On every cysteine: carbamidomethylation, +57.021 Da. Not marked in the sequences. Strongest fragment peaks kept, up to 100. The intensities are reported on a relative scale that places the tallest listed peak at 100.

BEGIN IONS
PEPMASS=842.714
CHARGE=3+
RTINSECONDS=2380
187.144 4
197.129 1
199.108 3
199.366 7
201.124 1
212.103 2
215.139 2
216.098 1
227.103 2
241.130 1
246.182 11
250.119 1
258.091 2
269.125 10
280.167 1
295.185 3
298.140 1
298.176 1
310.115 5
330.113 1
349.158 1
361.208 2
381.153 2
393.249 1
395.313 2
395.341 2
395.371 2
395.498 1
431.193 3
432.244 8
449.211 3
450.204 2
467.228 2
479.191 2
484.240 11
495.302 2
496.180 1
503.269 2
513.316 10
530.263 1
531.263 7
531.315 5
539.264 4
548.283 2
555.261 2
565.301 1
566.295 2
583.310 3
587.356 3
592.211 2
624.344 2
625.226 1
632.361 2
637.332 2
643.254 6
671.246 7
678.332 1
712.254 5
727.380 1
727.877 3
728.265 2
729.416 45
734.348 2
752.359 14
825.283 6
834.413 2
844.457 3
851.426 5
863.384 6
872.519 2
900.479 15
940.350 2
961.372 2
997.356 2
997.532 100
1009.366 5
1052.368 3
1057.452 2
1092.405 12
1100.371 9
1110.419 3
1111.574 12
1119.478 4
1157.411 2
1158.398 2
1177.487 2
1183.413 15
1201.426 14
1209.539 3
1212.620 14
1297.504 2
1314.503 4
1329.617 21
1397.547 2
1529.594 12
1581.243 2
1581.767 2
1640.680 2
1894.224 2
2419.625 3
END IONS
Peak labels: [(246.18, "y2"), (361.21, "y3"), (432.24, "y4"), (531.32, "y5"), (632.36, "y6"), (729.42, "y7"), (900.48, "y9"), (997.53, "y10"), (1111.57, "y11"), (1212.62, "y12"), (671.25, "b6"), (728.27, "b7"), (940.35, "b9"), (1100.37, "b10"), (1201.43, "b11"), (1314.50, "b12"), (1529.59, "b14"), (330.11, "b3-H2O"), (825.28, "b8-H2O"), (1183.41, "b11-H2O"), (592.21, "b11-H2O²⁺"), (1397.55, "b13-H2O"), (643.25, "a6"), (187.14, "internal TL-CO"), (197.13, "internal TL-H2O"), (199.11, "internal PT"), (201.12, "internal TV"), (212.10, "internal NP"), (215.14, "internal TL"), (216.10, "internal TN"), (258.09, "internal PC"), (269.13, "internal NPG"), (280.17, "internal PTV-H2O"), (298.18, "internal PTV"), (310.12, "internal HGD"), (381.15, "internal N(deam)AHG"), (467.23, "internal PGNPT"), (484.24, "internal PTVAD"), (566.30, "internal PGNPTV"), (583.31, "internal PTVADV")]
Plausible peptides:
1. MSEN(deam)AHGDPCTLTNPGNPTVADVK (confidence 0.95)
Mods: deamidation on N4; Chemical formula: C103H164N30O40S2; Matched intensity: 64%; Bonds covered: 15 of 23; Measured neutral mass: 2525.120 Da

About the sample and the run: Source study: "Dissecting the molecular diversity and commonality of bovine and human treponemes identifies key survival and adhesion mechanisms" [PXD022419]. Experimental condition: organism: Treponema phagedenis; material: cell pellet. For digestion, trypsin was used. The data come from Q Exactive.